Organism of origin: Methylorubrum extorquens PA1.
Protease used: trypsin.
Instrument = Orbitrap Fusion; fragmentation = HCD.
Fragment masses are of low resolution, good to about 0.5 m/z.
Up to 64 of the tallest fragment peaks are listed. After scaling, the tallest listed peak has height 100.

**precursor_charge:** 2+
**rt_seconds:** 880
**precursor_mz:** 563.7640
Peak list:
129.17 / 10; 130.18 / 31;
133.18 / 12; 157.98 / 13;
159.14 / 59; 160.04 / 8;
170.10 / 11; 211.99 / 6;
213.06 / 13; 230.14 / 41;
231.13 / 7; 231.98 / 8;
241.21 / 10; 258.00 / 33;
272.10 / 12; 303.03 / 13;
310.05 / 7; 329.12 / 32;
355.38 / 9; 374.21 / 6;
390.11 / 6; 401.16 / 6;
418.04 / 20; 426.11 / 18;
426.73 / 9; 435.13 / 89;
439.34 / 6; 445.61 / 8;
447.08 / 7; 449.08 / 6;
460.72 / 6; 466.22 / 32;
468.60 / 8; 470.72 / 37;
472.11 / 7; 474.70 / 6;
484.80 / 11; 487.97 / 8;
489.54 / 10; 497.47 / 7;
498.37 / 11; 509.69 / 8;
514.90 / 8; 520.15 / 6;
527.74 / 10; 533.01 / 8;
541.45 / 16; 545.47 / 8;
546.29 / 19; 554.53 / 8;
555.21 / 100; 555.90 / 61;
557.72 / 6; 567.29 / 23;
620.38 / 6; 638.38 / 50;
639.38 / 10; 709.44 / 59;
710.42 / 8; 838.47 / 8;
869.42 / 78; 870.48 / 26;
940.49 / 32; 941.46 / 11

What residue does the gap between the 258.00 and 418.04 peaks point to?
The residue matching the gap of 160.04 is cysteine (C) with carbamidomethylation, residue mass 160.03.

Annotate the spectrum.
y8(2+) 435.13, y8 869.42, y7 709.44, y6 638.38, a2 230.14, y9(2+) 470.72, b2 258.00, y3 329.12, y9 940.49, y4 466.22, y8 13C 870.48, y5 567.29, b3 418.04, y1-17 157.98, y2 272.10, y9 13C 941.46, y6 13C 639.38, y7(2+) 355.38, y7 13C 710.42, y6-18 620.38, a3 390.11, b3-17 401.16, y4-17 449.08

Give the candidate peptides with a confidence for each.
WAC[+57.0215]AATHGPR [very high, 99%]

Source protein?
5'-nucleotidase SurE (surE, A9VY48), residues 138 to 147.